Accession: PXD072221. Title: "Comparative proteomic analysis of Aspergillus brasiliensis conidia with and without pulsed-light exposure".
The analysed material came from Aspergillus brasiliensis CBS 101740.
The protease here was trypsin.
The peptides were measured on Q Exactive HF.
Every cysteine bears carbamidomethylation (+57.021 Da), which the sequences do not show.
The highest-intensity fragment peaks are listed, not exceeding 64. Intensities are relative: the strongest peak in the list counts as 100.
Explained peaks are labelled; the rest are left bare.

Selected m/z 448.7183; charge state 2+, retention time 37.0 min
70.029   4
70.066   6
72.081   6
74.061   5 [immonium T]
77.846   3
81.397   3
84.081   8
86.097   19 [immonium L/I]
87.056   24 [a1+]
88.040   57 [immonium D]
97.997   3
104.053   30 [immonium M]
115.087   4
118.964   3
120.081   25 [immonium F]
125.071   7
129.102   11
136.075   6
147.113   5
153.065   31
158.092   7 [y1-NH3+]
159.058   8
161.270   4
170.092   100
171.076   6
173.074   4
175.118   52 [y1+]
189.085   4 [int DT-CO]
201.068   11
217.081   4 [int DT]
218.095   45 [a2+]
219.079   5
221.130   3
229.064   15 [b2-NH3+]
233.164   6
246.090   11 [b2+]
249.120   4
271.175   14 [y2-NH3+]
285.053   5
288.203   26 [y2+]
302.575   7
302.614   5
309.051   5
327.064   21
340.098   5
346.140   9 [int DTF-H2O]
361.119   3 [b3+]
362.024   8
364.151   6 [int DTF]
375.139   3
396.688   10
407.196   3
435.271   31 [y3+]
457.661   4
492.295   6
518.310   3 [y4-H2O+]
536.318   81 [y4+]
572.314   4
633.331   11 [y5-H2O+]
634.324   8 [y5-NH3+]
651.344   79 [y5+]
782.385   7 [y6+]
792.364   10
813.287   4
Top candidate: NMDTFIR [99%]
Modified residues: none; Molecular formula: C38H61N11O12S; Theoretical neutral mass: 895.4222 Da; Precursor mass error: -0.2 ppm; Intensity explained: 62%; Backbone bonds with an ion: 6 of 6; Protein match: Uncharacterized protein (ASPBRDRAFT_119451, A0A1L9USW0); Protein positions: 390-396; Organism: Aspergillus brasiliensis; Observed mass: 895.422 Da